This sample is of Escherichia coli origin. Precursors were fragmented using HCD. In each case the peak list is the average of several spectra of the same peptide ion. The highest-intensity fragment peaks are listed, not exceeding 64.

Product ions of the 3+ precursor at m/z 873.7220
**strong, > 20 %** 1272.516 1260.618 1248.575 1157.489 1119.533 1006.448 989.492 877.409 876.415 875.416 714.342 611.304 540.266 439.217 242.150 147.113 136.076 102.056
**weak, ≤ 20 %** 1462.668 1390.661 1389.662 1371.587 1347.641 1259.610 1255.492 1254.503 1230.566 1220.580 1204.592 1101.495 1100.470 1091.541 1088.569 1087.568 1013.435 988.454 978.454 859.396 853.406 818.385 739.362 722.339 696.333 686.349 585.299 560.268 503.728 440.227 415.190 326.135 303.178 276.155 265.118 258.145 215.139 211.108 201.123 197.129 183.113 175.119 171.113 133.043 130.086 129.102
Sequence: EREGLEYEIEVDGSC[+57.0215]NQATYEK (0.99)
PTMs: carbamidomethylation on C15; Elemental formula: C109H167N29O44S; Theoretical neutral mass: 2618.1442 Da; Cleavages seen: 18 of 21; Order not fixed by the main ion series: E1-E3, G4-L5
Ions assigned: y1 at 147.113 | y2 at 276.155 | y3 at 439.217 | y4 at 540.266 | y5 at 611.304 | y6 at 739.362 | y7 at 853.406 | y8 at 1013.435 | y9 at 1100.470 | y10 at 1157.489 | y11 at 1272.516 | y12 at 1371.587 | b3 at 415.190 | b5 at 585.299 | b6 at 714.342 | b7 at 877.409 | b8 at 1006.448 | b8^2+ at 503.728 | b9 at 1119.533 | b9^2+ at 560.268 | b10 at 1248.575 | b11 at 1347.641 | b12 at 1462.668 | y1-H2O at 129.102 | y1-NH3 at 130.086 | y2-H2O at 258.145 | y3-H2O^2+ at 211.108 | y6-NH3 at 722.339 | y11-H2O at 1254.503 | y11-NH3 at 1255.492 | b6-H2O at 696.333 | b7-H2O at 859.396 | b10-H2O at 1230.566 | a1 at 102.056 | a6 at 686.349 | a8 at 978.454 | a9 at 1091.541 | a10 at 1220.580 | internal GL at 171.113 | internal TY at 265.118 | imm. C(cam) at 133.043 | imm. Y at 136.076 | y3 isotope at 440.227